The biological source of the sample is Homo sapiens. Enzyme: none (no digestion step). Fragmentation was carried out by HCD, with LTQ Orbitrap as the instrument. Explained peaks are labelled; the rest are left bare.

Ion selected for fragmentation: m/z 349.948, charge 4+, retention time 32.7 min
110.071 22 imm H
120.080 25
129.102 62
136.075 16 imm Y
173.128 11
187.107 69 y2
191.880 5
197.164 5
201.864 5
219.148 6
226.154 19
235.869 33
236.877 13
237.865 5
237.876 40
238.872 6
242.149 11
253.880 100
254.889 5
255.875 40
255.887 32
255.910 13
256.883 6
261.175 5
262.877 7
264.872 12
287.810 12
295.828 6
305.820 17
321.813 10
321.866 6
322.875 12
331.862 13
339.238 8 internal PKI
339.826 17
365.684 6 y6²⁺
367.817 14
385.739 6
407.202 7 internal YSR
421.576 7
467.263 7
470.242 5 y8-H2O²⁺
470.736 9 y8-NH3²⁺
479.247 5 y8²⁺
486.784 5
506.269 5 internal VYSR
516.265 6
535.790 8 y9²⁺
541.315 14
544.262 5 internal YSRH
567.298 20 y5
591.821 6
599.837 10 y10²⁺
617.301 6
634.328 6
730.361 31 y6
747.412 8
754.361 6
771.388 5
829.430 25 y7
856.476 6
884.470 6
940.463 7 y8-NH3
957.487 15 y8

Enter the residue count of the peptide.
Residues: 12.

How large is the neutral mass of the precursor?
Using (m/z − 1.00728) × 4, the mass is 1395.763 Da.

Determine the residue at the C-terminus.
Alanine, i.e. A.

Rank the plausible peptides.
TPKIQVYSRHPA
How sure: 0.99
Other possibilities: none close

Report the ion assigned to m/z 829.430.
It is y7 at m/z 829.430: the last 7 residues (VYSRHPA), charge 1+.

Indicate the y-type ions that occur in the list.
y2, y5, y6, y7, y8, y9 and y10.

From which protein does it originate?
Beta-2-microglobulin (B2M, P61769), residues 24 to 35.